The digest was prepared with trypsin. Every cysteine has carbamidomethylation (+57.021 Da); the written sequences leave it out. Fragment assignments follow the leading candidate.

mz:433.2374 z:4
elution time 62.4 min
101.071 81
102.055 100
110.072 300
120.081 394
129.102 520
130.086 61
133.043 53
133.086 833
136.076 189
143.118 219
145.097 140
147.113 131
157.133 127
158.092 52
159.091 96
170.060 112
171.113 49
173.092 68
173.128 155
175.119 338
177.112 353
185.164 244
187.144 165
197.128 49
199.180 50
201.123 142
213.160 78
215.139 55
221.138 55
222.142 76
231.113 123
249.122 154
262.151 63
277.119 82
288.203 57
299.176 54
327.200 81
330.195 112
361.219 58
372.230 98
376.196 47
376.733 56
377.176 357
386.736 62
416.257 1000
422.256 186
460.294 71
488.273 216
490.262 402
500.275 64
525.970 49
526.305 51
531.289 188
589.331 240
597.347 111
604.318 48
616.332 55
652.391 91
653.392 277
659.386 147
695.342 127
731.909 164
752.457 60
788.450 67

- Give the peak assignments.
  y1 +R = 175.119, y2 +L = 288.203, y3 +Q = 416.257, y4 +D = 531.289, y5 +K = 659.386, y5 2+ = 330.195, y6 2+ +L = 386.736, y7 2+ +A = 422.256, b4 = 500.275, y1-NH3 = 158.092, b3-H2O 2+ = 177.112, imm(Q) = 101.071, imm(E) = 102.055, imm(C(cam)) = 133.043

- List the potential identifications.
  LKEENCIALKDQLR (confidence 99%)

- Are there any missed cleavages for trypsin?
  2, C-terminal to K2 and K10.

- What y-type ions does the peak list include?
  y1, y2, y3, y4, y5, y6 and y7.